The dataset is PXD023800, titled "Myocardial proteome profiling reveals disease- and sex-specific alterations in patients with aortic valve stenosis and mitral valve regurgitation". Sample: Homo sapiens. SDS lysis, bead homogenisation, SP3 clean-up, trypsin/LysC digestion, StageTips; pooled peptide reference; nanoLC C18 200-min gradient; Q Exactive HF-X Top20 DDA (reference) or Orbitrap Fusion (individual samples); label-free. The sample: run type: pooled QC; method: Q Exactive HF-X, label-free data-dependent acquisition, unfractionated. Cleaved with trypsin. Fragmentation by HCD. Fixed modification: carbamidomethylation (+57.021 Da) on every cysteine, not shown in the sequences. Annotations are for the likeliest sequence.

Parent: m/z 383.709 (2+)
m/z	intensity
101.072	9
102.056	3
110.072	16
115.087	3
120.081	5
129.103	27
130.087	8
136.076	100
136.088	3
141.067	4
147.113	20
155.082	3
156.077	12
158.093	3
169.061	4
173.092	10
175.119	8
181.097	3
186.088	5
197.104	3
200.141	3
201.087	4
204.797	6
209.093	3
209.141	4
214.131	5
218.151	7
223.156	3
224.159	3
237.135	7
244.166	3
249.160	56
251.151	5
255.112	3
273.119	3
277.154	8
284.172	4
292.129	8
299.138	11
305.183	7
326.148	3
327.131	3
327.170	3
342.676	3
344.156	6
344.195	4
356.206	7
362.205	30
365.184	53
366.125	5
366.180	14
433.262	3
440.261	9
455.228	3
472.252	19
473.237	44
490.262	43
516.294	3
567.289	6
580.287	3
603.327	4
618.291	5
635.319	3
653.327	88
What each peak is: 147.113 y1; 218.151 y2; 305.183 y3; 362.205 y4; 490.262 y5; 653.327 y6; 327.170 y6 2+; 277.154 b2; 129.103 y1-H2O; 130.087 y1-NH3; 200.141 y2-H2O; 344.195 y4-H2O; 173.092 y4-NH3 2+; 472.252 y5-H2O; 473.237 y5-NH3; 635.319 y6-H2O; 249.160 a2; 158.093 int(QG-CO); 186.088 int(QG); 255.112 int(QGS-H2O); 273.119 int(QGS); 292.129 int(YQ); 344.156 int(QGSA); 101.072 imm(Q); 136.076 imm(Y)
Call: IYQGSAK
Confidence in the match: 0.99
Also possible: n/a
PTMs: none | Chemical formula: C34H55N9O11 | Theoretical neutral mass: 765.4021 Da | Share of listed intensity explained: 68% | Protein: Protein-glutamine gamma-glutamyltransferase 2 (TGM2, P21980) | Organism: Homo sapiens | Observed mass: 765.403 Da | Cleavage: one end was not made by the enzyme | Stretches of unproven order: none